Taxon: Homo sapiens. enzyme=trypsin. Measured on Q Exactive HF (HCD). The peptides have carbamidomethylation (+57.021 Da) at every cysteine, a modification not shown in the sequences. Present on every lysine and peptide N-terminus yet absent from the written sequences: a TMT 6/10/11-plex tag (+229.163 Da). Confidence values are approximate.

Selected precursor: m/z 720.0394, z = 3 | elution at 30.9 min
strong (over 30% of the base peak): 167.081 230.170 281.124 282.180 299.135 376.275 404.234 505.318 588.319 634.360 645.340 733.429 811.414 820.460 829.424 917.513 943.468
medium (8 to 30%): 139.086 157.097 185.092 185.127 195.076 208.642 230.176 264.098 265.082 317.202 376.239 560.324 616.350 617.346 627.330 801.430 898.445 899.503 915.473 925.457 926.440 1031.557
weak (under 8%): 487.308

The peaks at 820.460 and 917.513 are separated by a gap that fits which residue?
For a gap of 97.053, the match is proline (P), with residue mass 97.053.

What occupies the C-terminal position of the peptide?
The residue is lysine (K).

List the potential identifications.
SSPSGPSNPSNPSVEEK
Probability correct: 99%

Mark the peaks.
157.10,int. SP-28
167.08,int. SP-18
185.09,int. SP
230.17,cleaved tag
281.12,int. PSN-18
299.14,int. PSN
317.20,b1
376.24,a2
376.28,y1
404.23,b2
487.31,y2-18
505.32,y2
560.32,a4
588.32,b4
616.35,y3-18
617.35,a5
627.33,b5-18
634.36,y3
645.34,b5
733.43,y4
801.43,a7
811.41,b7-18
820.46,y5
829.42,b7
899.50,y6-18
915.47,a8
917.51,y6
925.46,b8-18
926.44,b8-17
943.47,b8
1031.56,y7

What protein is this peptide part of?
BRI3-binding protein (BRI3BP, Q8WY22), residues 207 to 223.

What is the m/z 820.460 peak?
That's y5 at m/z 820.460, in other words the last 5 residues (SVEEK), charge 1+.

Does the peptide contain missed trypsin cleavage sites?
No missed sites.